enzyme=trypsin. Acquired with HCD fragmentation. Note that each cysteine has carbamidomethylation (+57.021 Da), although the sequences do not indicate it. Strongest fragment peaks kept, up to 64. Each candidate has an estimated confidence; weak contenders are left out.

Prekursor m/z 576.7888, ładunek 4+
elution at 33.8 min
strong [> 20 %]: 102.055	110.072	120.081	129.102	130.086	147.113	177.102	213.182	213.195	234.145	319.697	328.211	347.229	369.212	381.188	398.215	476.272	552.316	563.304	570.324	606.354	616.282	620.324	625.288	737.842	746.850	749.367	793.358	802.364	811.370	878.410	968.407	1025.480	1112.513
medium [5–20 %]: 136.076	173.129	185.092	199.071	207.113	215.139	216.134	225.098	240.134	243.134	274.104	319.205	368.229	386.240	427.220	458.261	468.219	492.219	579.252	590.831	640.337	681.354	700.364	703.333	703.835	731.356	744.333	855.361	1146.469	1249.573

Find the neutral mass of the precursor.
2303.126 Da [(m/z − 1.00728) × 4].

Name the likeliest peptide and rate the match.
- KKEPSLESGVHSFEEGSELSK (0.99)

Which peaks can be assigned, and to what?
- 147.113: y1
- 234.145: y2
- 347.229: y3
- 476.272: y4
- 563.304: y5
- 620.324: y6
- 749.367: y7
- 878.410: y8
- 1025.480: y9
- 1112.513: y10
- 1249.573: y11
- 625.288: y11^2
- 703.333: y13^2
- 746.850: y14^2
- 811.370: y15^2
- 129.102: b2^2
- 386.240: b3
- 570.324: b5
- 398.215: b11^3
- 640.337: b12^2
- 130.086: y1-NH3
- 216.134: y2-H2O
- 458.261: y4-H2O
- 731.356: y7-H2O
- 616.282: y11-H2O^2
- 737.842: y14-H2O^2
- 802.364: y15-H2O^2
- 368.229: b3-H2O
- 369.212: b3-NH3
- 552.316: b5-H2O
- 185.092: internal PS
- 215.139: internal LE-CO
- 225.098: internal HS
- 243.134: internal LE
- 274.104: internal ESG
- 381.188: internal SGVH
- 427.220: internal EPSL
- 102.055: immonium E
- 110.072: immonium H
- 120.081: immonium F
- 703.835: y13^2 M+1